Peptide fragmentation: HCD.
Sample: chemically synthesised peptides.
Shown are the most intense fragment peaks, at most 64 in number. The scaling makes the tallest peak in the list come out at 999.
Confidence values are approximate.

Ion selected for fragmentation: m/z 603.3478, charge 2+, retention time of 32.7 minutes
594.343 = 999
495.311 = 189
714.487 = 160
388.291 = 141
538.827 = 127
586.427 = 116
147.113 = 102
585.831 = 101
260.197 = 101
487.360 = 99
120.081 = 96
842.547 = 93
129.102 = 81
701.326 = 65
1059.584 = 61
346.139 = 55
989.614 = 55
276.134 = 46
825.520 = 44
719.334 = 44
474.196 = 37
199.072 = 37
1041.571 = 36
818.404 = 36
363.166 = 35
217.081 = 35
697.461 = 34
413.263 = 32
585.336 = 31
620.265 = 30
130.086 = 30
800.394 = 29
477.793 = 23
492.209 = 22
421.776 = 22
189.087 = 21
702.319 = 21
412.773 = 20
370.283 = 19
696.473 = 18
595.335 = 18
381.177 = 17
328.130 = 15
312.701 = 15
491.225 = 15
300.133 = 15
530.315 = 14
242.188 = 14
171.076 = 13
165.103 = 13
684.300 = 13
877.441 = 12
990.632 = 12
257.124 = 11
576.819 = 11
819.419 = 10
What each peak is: 120.081 = Imm-F, 129.102 = y1-H2O, 130.086 = y1-NH3, 147.113 = y1, 189.087 = a2, 199.072 = b2-H2O, 217.081 = b2, 242.188 = y2-H2O, 257.124 = int QQ, 260.197 = y2, 276.134 = int FQ, 346.139 = b3-H2O, 363.166 = int SFQ, 370.283 = y3-H2O, 388.291 = y3, 413.263 = y7-NH3²⁺, 421.776 = y7²⁺, 474.196 = b4-H2O, 487.360 = y4, 491.225 = int SFQQ, 492.209 = b4, 495.311 = y8²⁺, 530.315 = y9-NH3²⁺, 538.827 = y9²⁺, 586.427 = y5, 594.343 = parent-H2O²⁺, 620.265 = b5, 697.461 = y6-NH3, 701.326 = b6-H2O, 714.487 = y6, 719.334 = b6, 800.394 = b7-H2O, 818.404 = b7, 825.520 = y7-NH3, 842.547 = y7, 989.614 = y8, 1041.571 = b9-H2O, 1059.584 = b9
Proposed sequence: ESFQQVVKLK
Posterior probability: 0.99
Not ruled out: -
PTMs: none | Chemical formula: C55H92N14O16 | Calculated monoisotopic mass: 1204.6816 Da | Matched intensity: 89% | Bond coverage: 9 of 9 | Measured neutral mass: 1204.681 Da | Residues whose order the peaks leave open: none